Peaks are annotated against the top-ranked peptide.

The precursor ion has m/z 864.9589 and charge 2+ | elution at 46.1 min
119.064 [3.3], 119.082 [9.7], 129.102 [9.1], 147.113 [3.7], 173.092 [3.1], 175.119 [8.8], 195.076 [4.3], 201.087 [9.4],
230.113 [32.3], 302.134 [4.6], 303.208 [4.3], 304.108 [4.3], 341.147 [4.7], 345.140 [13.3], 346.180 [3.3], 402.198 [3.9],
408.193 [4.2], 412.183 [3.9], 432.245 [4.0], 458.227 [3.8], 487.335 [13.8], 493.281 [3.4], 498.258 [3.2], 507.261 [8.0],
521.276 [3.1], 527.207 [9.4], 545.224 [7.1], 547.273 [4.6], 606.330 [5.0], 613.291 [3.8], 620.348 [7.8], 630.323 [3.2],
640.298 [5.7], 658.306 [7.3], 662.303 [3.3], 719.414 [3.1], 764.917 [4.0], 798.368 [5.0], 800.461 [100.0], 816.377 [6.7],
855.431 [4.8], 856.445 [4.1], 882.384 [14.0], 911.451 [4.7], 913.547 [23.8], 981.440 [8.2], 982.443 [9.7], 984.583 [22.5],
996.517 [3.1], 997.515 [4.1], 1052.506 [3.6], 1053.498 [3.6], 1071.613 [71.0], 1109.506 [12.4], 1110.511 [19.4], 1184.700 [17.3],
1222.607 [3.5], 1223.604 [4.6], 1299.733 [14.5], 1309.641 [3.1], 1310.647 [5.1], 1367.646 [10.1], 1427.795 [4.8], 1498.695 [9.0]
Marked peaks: y7 800.461 | y10 1071.613 | internal-TGA 230.113 | y8 913.547 | y9 984.583 | y11 1184.700 | y12 1299.733 | y4 487.335 | internal-TGAD 345.140 | b6-18 527.207 | b2 201.087 | y1 175.119 | b7 658.306 | b6 545.224 | b9 816.377 | b7-18 640.298 | b9-18 798.368 | y14 1427.795 | b10-18 911.451 | b4-18 341.147 | b3 302.134 | y2 303.208 | prec-17^2 856.445 | y15^2 764.917 | b5-18 412.183 | internal-PTDAI 498.258 | a2 173.092
Possible identities: {"GE(+14.02)TGADISAIPTDAIKR": "highly likely"}
Elemental formula: C73H125N21O27; Backbone bonds with an ion: 11 of 16; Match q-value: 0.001; Measured neutral mass: 1727.903 Da; Order taken from the database: G1-E2, G4-A5, P11-D13, A14-I15

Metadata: The biological source of the sample is Maribacter sp. MAR_2009_72. Peptides were produced with trypsin as the protease. Which instrument and fragmentation? Q Exactive HF and HCD.